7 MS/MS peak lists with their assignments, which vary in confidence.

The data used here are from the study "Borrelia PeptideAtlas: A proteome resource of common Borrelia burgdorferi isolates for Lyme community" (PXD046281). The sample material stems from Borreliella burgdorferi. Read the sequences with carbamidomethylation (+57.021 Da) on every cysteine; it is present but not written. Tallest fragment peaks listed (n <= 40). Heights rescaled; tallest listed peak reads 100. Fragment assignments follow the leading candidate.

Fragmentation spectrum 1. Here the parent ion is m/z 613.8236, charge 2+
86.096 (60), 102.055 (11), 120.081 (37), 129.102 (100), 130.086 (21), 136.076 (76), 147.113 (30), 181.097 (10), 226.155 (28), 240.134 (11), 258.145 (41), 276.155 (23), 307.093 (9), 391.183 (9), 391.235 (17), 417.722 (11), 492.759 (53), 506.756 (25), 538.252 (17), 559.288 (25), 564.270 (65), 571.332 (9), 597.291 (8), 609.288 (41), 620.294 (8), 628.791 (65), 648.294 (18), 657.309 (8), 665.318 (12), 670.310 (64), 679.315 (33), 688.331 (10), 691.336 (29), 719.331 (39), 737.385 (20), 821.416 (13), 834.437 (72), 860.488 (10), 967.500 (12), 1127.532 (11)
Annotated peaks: -
ID: unknown
Precursor neutral mass: 1225.633 Da

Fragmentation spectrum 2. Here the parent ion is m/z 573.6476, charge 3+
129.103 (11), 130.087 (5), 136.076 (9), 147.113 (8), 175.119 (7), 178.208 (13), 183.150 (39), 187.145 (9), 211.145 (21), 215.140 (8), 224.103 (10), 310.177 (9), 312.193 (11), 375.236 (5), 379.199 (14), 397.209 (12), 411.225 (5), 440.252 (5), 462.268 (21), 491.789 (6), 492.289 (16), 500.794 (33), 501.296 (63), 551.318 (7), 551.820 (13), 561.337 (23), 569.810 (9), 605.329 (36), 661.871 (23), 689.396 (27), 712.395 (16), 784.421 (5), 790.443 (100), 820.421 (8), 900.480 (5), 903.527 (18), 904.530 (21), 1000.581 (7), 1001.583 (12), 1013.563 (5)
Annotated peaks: y1 +K (147.113); y2 +Y (310.177); y3 +T (411.225); y9^2+ (569.810); y10^2+ +A (605.329); y11^2+ +L (661.871); y12^2+ +T (712.395); b4 (397.209); y1-H2O (129.103); y1-NH3 (130.087); b4-H2O (379.199); immonium Y (136.076)
ID: (pyro)-EALTLAIDRETLTYK
Assignment confidence: 99%
Precursor neutral mass: 1717.921 Da

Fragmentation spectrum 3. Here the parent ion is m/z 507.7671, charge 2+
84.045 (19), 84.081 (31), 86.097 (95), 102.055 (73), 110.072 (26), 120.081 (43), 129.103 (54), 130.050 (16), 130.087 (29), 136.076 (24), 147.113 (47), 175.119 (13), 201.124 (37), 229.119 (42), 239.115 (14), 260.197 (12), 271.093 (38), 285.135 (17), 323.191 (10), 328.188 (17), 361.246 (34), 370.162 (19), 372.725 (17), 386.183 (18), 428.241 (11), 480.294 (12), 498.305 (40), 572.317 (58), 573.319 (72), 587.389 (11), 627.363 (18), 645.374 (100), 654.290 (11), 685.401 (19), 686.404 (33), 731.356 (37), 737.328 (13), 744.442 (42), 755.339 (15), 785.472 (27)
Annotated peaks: -
ID: not identified
Precursor neutral mass: 1013.520 Da

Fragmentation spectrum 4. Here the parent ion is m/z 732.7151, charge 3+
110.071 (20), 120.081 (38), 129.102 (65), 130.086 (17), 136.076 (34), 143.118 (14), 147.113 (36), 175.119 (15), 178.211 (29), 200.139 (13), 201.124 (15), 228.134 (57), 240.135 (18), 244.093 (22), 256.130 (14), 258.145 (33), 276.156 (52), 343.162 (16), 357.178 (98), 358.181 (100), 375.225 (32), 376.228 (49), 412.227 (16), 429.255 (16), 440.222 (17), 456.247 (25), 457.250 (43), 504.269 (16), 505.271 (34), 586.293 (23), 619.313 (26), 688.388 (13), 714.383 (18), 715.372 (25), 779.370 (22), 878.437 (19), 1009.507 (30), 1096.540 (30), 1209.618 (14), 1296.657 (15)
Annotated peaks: -
ID: unknown
Precursor neutral mass: 2195.123 Da

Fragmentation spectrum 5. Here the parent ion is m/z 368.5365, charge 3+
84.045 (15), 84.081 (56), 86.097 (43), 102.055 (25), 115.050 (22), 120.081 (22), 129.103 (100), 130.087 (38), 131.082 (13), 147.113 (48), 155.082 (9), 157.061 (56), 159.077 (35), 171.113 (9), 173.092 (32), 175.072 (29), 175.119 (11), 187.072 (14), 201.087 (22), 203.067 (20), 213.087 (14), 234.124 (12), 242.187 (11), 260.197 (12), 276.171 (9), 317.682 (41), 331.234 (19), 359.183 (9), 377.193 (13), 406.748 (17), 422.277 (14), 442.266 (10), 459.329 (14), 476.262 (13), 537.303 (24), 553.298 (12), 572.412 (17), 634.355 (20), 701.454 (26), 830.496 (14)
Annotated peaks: -
ID: no confident match
Precursor neutral mass: 1102.588 Da

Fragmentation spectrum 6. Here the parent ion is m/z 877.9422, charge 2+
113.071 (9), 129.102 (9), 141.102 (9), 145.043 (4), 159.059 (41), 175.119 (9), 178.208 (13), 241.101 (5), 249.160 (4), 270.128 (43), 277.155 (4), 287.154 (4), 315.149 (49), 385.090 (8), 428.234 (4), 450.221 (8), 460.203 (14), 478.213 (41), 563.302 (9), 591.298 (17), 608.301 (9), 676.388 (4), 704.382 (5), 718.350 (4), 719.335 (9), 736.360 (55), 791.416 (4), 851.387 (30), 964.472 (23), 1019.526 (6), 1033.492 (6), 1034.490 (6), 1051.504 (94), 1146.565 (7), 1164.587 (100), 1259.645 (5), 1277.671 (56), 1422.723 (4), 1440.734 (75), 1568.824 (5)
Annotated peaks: -
ID: unknown
Precursor neutral mass: 1753.870 Da

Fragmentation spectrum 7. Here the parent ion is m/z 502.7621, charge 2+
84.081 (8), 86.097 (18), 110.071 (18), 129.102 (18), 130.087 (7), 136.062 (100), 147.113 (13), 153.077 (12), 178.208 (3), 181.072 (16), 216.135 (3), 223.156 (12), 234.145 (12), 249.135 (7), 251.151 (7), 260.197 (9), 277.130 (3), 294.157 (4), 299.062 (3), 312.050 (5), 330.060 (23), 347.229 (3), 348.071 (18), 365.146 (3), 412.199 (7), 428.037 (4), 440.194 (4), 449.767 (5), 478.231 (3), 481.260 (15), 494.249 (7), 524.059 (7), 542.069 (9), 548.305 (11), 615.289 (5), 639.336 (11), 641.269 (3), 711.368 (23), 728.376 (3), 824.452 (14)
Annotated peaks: y1 +K (147.113); y2 +S (234.145); y3 +L (347.229); y5 +SN (548.305); y6 +Y (711.368); y7 +I (824.452); y1-H2O (129.102); y1-NH3 (130.087); y2-H2O (216.135); internal-YSN (365.146); internal-IYSN (478.231); immonium K-NH3 (84.081); immonium L/I (86.097); immonium H (110.071)
ID: (ac)-HIYSNLSK selected as M+1
Assignment confidence: 90%
Precursor neutral mass: 1003.510 Da (M+1 peak)